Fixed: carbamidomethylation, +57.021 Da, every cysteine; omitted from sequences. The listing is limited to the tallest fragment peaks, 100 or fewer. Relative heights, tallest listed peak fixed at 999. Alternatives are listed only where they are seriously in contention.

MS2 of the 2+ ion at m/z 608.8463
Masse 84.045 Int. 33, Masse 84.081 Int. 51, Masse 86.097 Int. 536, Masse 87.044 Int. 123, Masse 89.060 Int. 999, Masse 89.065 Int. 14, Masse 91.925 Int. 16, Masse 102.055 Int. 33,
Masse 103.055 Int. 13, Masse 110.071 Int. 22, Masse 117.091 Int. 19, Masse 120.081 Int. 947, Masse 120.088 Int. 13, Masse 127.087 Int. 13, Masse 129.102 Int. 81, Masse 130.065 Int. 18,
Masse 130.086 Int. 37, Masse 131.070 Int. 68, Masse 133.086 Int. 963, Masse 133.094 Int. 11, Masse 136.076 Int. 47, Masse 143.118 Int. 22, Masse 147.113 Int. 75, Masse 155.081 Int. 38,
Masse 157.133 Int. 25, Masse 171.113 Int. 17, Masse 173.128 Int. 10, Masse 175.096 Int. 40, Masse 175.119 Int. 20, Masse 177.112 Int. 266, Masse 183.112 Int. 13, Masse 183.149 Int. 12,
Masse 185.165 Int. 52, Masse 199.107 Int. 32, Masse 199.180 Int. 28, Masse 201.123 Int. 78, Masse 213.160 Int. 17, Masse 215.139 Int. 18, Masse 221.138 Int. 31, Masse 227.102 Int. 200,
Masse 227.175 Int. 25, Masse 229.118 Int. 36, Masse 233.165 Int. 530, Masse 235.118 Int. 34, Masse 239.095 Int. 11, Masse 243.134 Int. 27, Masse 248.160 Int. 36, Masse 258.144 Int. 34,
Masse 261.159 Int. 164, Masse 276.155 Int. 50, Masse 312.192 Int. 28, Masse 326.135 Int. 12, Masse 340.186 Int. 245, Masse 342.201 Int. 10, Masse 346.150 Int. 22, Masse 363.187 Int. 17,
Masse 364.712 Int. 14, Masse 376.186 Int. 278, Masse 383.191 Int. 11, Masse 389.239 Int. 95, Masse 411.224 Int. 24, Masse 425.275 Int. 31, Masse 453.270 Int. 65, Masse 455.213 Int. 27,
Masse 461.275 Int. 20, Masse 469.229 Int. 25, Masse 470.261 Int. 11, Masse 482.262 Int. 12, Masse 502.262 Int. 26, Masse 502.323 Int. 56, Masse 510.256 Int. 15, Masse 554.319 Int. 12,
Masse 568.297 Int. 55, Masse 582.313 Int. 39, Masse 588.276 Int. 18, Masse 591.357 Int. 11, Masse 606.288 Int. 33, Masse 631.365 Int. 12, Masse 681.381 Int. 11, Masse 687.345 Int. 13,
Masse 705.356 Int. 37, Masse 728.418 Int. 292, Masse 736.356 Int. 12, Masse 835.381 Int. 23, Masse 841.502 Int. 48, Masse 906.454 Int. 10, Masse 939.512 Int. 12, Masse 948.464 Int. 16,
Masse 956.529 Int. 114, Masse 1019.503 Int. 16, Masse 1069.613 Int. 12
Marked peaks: 84.045: immonium E-H2O; 84.081: immonium K-NH3; 86.097: immonium L/I; 102.055: immonium E; 120.081: immonium F; 129.102: y1-H2O; 130.086: y1-NH3; 147.113: y1; 199.107: internal-PE-CO; 199.180: internal-II-CO; 201.123: internal-LD-CO; 215.139: internal-EI-CO; 227.102: internal-PE; 227.175: internal-II; 229.118: internal-LD; 233.165: a2; 243.134: internal-EI; 258.144: y2-H2O; 261.159: b2; 276.155: y2; 340.186: internal-IPE; 342.201: internal-LDI; 364.712: y6^2; 376.186: b3; 389.239: y3; 453.270: internal-IPEI; 455.213: internal-DIPE; 502.323: y4; 582.313: internal-PEIIE; 631.365: y5; 728.418: y6; 841.502: y7; 956.529: y8; 1069.613: y9
Sequence: FLDIPEIIEK, probability 0.99
Chemical formula: C58H93N11O17; Calculated monoisotopic mass: 1215.6751 Da; Bond coverage: 9 of 9; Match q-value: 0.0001; Source protein: 1-deoxy-D-xylulose 5-phosphate reductoisomerase (dxr, A3DE52); Protein's organism: Acetivibrio thermocellus; Neutral mass: 1215.678 Da; Stretches of unproven order: none

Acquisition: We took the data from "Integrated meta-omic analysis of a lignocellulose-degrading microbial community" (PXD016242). Sample details: organism: SEM1b microbial consortium (Ruminiclostridium thermocellum, Coprothermobacter proteolyticus, Methanothermobacter thermautotrophicus and others); material: cells from culture; medium: spruce cellulose medium; time: 13 h. The enzyme used for digestion was trypsin. Note that the data were acquired on Q Exactive with HCD fragmentation.